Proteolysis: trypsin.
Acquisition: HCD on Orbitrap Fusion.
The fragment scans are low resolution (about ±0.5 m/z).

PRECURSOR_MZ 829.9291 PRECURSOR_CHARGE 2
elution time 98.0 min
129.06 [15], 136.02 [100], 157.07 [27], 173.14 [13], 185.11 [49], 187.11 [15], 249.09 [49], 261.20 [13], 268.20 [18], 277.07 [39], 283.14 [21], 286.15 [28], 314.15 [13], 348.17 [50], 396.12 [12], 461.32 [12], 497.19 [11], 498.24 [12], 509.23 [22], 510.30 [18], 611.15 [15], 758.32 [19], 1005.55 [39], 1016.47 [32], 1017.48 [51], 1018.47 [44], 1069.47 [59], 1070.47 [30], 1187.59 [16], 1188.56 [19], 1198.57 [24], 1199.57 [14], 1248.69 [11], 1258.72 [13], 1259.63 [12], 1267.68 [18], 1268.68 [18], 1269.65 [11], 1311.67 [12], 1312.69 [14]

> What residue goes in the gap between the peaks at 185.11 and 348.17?
Gap 163.06: tyrosine (Y), residue mass 163.06.

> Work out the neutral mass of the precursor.
1657.844 Da; that is (m/z − 1.00728) times 2.

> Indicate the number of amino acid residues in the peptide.
It contains 14 residues.

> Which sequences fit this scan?
AIYIEPDVM(ox)LGFFK 0.99

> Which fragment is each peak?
{"y1-H2O": 129.06, "immonium Y": 136.02, "a2": 157.07, "b2": 185.11, "b3": 348.17, "b4": 461.32, "y4": 498.24, "y6": 758.32, "y9": 1069.47, "y9 13C": 1070.47, "y10": 1198.57, "y10 13C": 1199.57, "y11": 1311.67}